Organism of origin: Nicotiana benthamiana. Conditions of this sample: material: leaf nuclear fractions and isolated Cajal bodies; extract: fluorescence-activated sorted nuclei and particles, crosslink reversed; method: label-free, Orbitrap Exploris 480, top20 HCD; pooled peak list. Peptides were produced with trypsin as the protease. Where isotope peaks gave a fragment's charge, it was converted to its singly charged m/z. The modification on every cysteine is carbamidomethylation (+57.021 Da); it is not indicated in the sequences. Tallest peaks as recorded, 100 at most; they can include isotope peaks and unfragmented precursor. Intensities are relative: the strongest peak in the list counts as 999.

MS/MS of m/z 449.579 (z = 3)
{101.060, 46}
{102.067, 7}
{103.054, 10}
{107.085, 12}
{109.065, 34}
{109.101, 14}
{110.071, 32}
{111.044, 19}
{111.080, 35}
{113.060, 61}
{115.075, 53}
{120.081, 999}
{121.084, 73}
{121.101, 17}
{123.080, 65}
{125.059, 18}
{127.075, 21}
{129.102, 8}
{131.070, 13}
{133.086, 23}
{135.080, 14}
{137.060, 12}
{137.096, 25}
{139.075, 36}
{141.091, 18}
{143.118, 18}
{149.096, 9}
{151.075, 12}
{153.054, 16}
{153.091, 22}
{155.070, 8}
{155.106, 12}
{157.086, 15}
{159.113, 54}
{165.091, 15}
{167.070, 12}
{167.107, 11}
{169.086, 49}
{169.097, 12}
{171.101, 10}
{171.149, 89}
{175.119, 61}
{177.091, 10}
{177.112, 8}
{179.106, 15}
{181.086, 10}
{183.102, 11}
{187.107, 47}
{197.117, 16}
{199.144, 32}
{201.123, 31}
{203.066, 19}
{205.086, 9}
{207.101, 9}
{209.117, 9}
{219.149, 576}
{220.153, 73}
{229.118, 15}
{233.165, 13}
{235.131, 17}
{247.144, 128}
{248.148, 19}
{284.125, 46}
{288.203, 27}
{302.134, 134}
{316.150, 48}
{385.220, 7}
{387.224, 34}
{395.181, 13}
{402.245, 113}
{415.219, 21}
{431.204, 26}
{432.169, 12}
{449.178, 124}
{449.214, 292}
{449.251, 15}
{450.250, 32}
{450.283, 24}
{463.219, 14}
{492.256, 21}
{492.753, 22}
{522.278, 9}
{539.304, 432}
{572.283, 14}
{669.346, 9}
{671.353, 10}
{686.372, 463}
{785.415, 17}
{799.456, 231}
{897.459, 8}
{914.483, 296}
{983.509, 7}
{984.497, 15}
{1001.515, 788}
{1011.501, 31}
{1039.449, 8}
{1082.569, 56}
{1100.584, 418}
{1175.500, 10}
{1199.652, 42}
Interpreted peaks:
- y1+ +R, 175.119
- y2+ +L, 288.203
- y3+ +N, 402.245
- y4+ +H, 539.304
- y5+ +F, 686.372
- y6+ +L, 799.456
- y7+ +D, 914.483
- y8+ +S, 1001.515
- y9+ +V, 1100.584
- y10+ +V, 1199.652
- b2+ +FV, 247.144
- y3-NH3+, 385.220
- y4-NH3+, 522.278
- y5-NH3+, 669.346
- y7-NH3+, 897.459
- y8-H2O+, 983.509
- y8-NH3+, 984.497
- y8-H2O++, 492.256
- y8-NH3++, 492.753
- y9-H2O+, 1082.569
- a2+, 219.149
- int. VS-CO, 159.113
- int. VS-H2O, 169.097
- int. VV-CO, 171.149
- int. VS, 187.107
- int. VV, 199.144
- int. DL-CO, 201.123
- int. SD, 203.066
- int. DL, 229.118
- int. VSD-H2O, 284.125
- int. VSD, 302.134
- int. SDL, 316.150
- int. VSDL, 415.219
- int. SDLF, 463.219
- immonium H, 110.071
- immonium F, 120.081
- immonium F 13C, 121.084
- a2+ 13C, 220.153
- b2+ 13C, 248.148
Rank 1: FVVSDLFHNLR [very strong, 99%]
Formula: C63H95N17O16
Calculated monoisotopic mass: 1345.7143 Da
Explained intensity: 78%
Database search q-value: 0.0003
Stretches of unproven order: none